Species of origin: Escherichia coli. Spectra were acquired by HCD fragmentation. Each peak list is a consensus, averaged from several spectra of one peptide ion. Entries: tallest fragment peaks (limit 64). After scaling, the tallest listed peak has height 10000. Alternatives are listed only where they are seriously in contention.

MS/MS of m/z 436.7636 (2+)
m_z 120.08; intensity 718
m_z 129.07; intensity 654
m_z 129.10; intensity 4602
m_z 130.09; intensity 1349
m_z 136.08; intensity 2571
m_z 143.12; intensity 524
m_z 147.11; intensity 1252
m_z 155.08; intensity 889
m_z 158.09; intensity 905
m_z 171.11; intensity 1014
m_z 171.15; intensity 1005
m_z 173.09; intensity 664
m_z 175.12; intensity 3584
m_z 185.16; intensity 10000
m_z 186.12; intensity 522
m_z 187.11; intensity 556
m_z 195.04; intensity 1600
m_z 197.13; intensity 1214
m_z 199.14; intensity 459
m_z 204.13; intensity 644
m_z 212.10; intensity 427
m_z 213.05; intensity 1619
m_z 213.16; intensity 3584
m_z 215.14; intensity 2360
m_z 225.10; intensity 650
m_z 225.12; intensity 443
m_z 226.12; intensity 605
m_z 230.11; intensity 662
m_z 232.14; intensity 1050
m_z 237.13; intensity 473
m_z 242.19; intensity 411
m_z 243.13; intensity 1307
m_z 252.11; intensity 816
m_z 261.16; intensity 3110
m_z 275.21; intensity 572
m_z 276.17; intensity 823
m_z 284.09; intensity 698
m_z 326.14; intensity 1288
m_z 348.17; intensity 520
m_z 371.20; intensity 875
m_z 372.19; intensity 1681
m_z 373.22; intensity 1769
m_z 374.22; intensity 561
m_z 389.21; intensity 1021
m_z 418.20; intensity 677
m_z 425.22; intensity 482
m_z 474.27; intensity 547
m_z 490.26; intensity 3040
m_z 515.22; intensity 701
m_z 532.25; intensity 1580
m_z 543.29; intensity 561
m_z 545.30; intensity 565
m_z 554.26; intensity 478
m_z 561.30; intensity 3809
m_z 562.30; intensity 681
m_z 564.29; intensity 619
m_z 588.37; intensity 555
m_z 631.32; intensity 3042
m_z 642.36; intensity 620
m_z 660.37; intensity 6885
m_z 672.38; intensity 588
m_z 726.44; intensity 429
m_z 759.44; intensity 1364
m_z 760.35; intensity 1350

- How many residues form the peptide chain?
  The peptide has 9 residues.

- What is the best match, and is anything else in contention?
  {"IVVATQGGK": 0.99}

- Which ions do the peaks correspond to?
  147.11: y1
204.13: y2
261.16: y3
389.21: y4
490.26: y5
561.30: y6
660.37: y7
759.44: y8
213.16: b2
129.10: y1-18
130.09: y1-17
186.12: y2-18
371.20: y4-18
372.19: y4-17
543.29: y6-18
642.36: y7-18
185.16: a2
143.12: VA-28 internal
155.08: AT-18 internal
171.11: VA internal
171.15: VV-28 internal
173.09: AT internal
199.14: VV internal
212.10: TQ-18 internal
230.11: TQ internal
562.30: y6 isotope